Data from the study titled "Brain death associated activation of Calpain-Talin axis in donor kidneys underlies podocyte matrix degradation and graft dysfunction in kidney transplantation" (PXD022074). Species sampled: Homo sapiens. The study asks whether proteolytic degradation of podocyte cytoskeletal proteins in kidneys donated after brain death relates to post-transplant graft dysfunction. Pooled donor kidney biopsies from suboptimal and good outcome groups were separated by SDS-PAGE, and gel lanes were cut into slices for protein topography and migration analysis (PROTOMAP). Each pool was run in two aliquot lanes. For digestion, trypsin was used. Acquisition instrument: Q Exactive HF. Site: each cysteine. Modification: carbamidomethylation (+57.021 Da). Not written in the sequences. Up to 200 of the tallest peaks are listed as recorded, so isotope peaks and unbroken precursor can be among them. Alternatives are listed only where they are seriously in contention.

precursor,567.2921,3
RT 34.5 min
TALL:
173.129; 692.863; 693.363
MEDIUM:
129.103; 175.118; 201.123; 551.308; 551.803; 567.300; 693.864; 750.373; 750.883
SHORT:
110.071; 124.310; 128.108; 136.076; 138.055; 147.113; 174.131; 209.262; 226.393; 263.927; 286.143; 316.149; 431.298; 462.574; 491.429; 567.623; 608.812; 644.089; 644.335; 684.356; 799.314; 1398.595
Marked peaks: 175.118 -> y1 | 551.308 -> y9++ | 608.812 -> y10++ | 644.335 -> y11++ | 692.863 -> y12++ | 750.373 -> y13++ | 201.123 -> b2 | 316.149 -> b3 | 684.356 -> y12-NH3++ | 173.129 -> a2 | 174.131 -> a2 M+1 | 693.363 -> y12++ M+1 | 693.864 -> y12++ M+2
Possible identities: {"SLDPADERDDVLAKR": "90%"}
Molecular formula: C70H118N22O27
Calculated mass: 1698.8537 Da
Precursor error: +0.5 ppm
Explained intensity: 71%
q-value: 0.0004
Protein's organism: Homo sapiens
Residues the ladder does not order: S1-L2, E7-K14